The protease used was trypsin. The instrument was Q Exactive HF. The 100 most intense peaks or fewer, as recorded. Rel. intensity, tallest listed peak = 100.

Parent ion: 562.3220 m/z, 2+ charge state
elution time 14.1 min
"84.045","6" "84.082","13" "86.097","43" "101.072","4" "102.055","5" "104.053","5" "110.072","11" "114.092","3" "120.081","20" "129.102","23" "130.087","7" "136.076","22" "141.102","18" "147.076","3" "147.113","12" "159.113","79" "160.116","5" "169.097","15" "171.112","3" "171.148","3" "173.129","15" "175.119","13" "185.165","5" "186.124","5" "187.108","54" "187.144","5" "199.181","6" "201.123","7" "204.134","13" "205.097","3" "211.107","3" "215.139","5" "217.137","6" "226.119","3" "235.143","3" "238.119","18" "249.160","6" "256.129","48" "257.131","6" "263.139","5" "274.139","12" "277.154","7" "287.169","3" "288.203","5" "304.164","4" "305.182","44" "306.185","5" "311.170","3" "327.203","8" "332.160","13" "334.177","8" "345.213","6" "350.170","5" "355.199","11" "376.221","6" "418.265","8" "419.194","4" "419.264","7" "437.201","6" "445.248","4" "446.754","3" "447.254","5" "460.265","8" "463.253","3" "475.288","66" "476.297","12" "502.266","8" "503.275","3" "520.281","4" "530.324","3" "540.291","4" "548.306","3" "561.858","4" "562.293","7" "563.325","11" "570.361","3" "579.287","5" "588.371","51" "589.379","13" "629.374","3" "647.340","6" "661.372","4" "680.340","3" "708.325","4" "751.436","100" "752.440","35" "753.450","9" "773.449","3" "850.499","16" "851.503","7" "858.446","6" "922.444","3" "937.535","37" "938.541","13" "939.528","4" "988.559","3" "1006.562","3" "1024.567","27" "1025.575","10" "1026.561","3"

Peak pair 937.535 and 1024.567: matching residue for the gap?
Gap of 87.032 observed, consistent with residue mass 87.032 for serine (S).

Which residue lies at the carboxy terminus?
K, that is, lysine.

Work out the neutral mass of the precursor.
The expression (m/z − 1.00728) × 2 evaluates to 1122.629 Da.

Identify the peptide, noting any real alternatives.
{"VSSVYLGITGK": "99%"}

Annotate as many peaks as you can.
y1 +K 147.113, y2 +G 204.134, y3 +T 305.182, y4 +I 418.265, y5 +G 475.288, y6 +L 588.371, y7 +Y 751.436, y7^2+ 376.221, y8 +V 850.499, y9 +S 937.535, y10 +S 1024.567, b2 +VS 187.108, b3 +S 274.139, y1-H2O 129.102, y1-NH3 130.087, y2-H2O 186.124, y3-H2O 287.169, y6-H2O 570.361, y9-H2O^2+ 460.265, y10-H2O 1006.562, b2-H2O 169.097, b3-H2O 256.129, b4-H2O 355.199, a2 159.113, int. LG 171.112, int. IT-CO 187.144, int. IT 215.139, int. VY-CO 235.143, int. YL-CO 249.160, int. VY 263.139, int. YL 277.154, int. SVY-H2O 332.160, int. YLG 334.177, int. SVY 350.170, int. SSVY 437.201, int. SVYL 463.253, Imm-K-NH3 84.082, Imm-L/I 86.097, Imm-Y 136.076, a2 isotope 160.116, b3-H2O isotope 257.131, y3 isotope 306.185, y6 isotope 589.379, y7 isotope 752.440, y7 2nd isotope 753.450, y8 isotope 851.503, y9 isotope 938.541, y10 isotope 1025.575

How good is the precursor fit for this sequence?
The error is +0.9 ppm relative to the theoretical m/z of 562.3215.

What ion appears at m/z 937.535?
That peak, m/z 937.535, is y9: the last 9 residues (SVYLGITGK), charge 1+.